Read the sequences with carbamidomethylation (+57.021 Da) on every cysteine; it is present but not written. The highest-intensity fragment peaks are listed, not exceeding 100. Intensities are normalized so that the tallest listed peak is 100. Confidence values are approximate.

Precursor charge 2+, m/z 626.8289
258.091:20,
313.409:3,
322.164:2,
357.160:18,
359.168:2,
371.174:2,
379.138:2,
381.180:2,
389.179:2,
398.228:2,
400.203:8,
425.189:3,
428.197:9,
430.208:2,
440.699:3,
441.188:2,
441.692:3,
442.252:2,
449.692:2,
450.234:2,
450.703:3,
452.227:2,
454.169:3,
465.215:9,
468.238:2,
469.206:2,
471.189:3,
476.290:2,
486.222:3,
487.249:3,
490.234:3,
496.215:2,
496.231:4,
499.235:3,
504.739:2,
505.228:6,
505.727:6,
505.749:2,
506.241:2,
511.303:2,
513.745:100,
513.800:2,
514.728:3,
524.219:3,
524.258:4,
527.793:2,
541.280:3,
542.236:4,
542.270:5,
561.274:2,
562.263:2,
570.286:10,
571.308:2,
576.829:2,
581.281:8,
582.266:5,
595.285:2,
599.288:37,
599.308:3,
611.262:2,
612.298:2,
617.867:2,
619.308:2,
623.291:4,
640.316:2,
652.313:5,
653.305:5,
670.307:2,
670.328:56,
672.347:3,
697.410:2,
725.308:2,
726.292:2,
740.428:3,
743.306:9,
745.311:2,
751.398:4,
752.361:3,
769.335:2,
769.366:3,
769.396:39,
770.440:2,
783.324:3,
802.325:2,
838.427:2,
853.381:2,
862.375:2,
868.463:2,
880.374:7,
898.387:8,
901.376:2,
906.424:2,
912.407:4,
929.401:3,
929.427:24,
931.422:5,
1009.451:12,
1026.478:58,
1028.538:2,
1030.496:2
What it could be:
  LLPCVAGGSNHK, 99%
Modifications: only the fixed ones; Formula: C53H89N17O16S; Calculated mass: 1251.6394 Da; Error: +3.1 ppm; Intensity explained: 69%; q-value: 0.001; Stretches of unproven order: G8-K12
Marked peaks:
  513.745 y10++
  1026.478 y10
  670.328 y7
  769.396 y8
  599.288 y6
  929.427 y9
  258.091 internal PC
  357.160 internal PCV
  1009.451 y10-NH3
  570.286 y11++
  428.197 internal PCVA
  465.215 y9++
  581.281 y6-H2O
  505.727 y10-NH3++ iso1
  505.228 y10-NH3++
  582.266 y6-NH3
  653.305 y7-NH3
  652.313 y7-H2O
  542.270 y5
  912.407 y9-NH3
  524.258 y5-H2O
  542.236 internal PCVAGG
  371.174 internal LPC
  504.739 y10-H2O++
  561.274 y11-H2O++

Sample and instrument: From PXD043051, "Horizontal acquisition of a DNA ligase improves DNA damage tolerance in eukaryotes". Sample: Adineta vaga. Experimental condition: material: whole animal soluble protein extract. The digesting enzyme was trypsin. For these measurements the instrument was timsTOF Pro.